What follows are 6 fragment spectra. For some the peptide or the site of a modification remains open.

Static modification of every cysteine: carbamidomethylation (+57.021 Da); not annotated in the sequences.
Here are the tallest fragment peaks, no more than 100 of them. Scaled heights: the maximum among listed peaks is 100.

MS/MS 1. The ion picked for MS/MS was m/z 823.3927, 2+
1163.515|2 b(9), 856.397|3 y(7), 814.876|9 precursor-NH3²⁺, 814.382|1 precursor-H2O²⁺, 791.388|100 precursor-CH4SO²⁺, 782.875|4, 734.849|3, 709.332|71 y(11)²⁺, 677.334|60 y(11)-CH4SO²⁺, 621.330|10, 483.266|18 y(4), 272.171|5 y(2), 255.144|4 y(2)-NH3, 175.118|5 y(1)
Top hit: LDNRYQPM(+15.99)EPNPR
Chance of being right: 0.30
Close rivals: LDNRYQP(+15.99)MEPNPR (prob. 0.10)

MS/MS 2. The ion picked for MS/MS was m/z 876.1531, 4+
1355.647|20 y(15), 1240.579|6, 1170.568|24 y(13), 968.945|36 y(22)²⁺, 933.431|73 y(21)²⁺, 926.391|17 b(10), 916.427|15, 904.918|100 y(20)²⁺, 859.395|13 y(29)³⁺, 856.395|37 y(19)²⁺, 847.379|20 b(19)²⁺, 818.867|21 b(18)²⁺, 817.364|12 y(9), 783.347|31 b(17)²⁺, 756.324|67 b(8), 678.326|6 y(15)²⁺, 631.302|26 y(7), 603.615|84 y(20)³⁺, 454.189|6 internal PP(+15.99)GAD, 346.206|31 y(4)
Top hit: GAP(+15.99)GDRGEP(+15.99)GPP(+15.99)GPAGFAGPP(+15.99)GADGQPGAKGEP(+15.99)GDAGAK
Chance of being right: 0.35

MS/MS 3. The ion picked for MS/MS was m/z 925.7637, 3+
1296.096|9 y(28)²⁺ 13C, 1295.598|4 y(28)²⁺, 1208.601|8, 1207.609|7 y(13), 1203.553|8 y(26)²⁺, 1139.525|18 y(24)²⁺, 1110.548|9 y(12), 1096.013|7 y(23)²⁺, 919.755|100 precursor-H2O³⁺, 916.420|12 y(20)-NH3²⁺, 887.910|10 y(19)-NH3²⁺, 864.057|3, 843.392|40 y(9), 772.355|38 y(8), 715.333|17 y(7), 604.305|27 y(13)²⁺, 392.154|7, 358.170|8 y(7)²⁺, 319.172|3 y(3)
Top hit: QGPSGASGERGPP(+15.99)GP(+15.99)M(+15.99)GPPGLAGPP(+15.99)GESGR
Chance of being right: 0.10
Close rivals: QGPSGASGERGP(+15.99)P(+15.99)GPM(+15.99)GPPGLAGPP(+15.99)GESGR (prob. 0.10); QGPSGASGERGP(+15.99)P(+15.99)GP(+15.99)MGPPGLAGPP(+15.99)GESGR (prob. 0.10)

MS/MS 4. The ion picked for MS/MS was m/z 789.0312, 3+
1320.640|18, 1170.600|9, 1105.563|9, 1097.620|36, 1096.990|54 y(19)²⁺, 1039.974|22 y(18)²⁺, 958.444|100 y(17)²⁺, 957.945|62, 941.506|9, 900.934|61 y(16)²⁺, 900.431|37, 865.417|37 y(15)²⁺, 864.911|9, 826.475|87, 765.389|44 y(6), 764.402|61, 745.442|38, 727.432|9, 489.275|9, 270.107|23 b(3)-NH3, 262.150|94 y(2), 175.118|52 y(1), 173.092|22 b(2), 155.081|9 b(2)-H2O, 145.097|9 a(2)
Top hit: ATNYN(+0.98)AGDRSTDYGIFQIN(+0.98)SR
Chance of being right: 0.55
Close rivals: ATNYN(+0.98)AGDRSTDYGIFQ(+0.98)INSR (prob. 0.30)

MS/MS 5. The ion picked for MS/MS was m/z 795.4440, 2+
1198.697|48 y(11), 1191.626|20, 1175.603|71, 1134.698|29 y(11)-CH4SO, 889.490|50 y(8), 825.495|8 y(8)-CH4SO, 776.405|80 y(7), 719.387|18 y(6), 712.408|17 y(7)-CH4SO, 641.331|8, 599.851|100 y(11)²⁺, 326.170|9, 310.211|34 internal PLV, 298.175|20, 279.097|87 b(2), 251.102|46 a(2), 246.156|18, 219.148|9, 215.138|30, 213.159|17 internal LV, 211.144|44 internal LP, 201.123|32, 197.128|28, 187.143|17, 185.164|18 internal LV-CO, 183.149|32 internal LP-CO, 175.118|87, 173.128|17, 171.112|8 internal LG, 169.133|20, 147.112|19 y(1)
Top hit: DYLPLVLGPTAM(+15.99)RK
Chance of being right: 0.25
Close rivals: DYLPLVLGP(+15.99)TAMRK (prob. 0.15)

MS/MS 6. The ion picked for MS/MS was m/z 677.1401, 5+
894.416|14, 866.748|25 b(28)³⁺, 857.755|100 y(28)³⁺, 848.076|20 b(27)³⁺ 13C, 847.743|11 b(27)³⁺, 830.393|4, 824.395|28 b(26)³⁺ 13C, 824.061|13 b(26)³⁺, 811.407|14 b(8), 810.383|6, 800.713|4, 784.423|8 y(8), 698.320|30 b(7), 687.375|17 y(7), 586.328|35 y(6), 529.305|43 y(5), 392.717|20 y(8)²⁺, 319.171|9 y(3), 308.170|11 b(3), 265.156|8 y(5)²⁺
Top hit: GLHGEFGLP(+15.99)GPAGPRGERGPP(+15.99)GESGAAGPTGPIGSR
Chance of being right: 0.25

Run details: The biological material was derived from Homo sapiens. Ancient dental calculus from individuals of the western Eurasian steppe, from the Eneolithic to the Late Bronze Age, was analysed by shotgun palaeoproteomics. The aim was to detect dietary milk proteins and their animal source, and to test whether dairying began at the start of the Early Bronze Age. Each run is one individual's calculus extract. Proteolytic enzyme: trypsin. MS instrument: Q Exactive HF.